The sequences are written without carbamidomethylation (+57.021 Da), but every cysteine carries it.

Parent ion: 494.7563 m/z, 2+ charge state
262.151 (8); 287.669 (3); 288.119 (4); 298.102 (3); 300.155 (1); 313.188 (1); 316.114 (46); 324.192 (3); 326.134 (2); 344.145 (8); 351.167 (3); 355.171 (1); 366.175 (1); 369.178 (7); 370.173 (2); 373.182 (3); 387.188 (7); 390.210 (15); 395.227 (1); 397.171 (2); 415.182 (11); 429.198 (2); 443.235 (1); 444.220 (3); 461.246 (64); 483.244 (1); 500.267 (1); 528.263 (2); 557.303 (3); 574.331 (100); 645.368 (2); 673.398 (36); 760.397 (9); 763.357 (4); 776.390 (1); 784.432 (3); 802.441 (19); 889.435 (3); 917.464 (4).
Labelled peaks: 262.151 is y2 +SR; 390.210 is y3 +Q; 461.246 is y4 +A; 574.331 is y5 +L; 287.669 is y5^2; 673.398 is y6 +V; 802.441 is y7 +E; 917.464 is y8 +D; 316.114 is b3 +ADE; 415.182 is b4 +V; 528.263 is b5 +L; 373.182 is y3-17; 443.235 is y4-18; 444.220 is y4-17; 557.303 is y5-17; 784.432 is y7-18; 298.102 is b3-18; 397.171 is b4-18; 288.119 is a3; 387.188 is a4; 313.188 is LAQ internal; 326.134 is DEV-18 internal; 344.145 is DEV internal
Interpretation: ADEVLAQSR
Posterior probability: 99%
Monoisotopic mass: 987.4985 Da; Share of listed intensity explained: 89%; Backbone bonds with an ion: 7 of 8; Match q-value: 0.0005; From protein: diguanylate cyclase (HNV28_36875, A0A7Y4IR32); Location: 563-571; Species: Myxococcus xanthus; Residues the ladder does not order: S8-R9

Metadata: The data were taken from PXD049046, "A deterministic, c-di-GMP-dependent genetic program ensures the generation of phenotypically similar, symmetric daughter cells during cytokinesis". Taxon: Myxococcus xanthus. Conditions of this sample: material: cells; treatment: biotin 100 µM and cephalexin 35 µg/ml; time: 4 h; medium: 1% CTT liquid medium; extract: streptavidin enrichment of biotinylated proteins, on-bead tryptic digest. The protease here was trypsin. The fragmentation method was HCD, and the measurements were made on Orbitrap Exploris 480.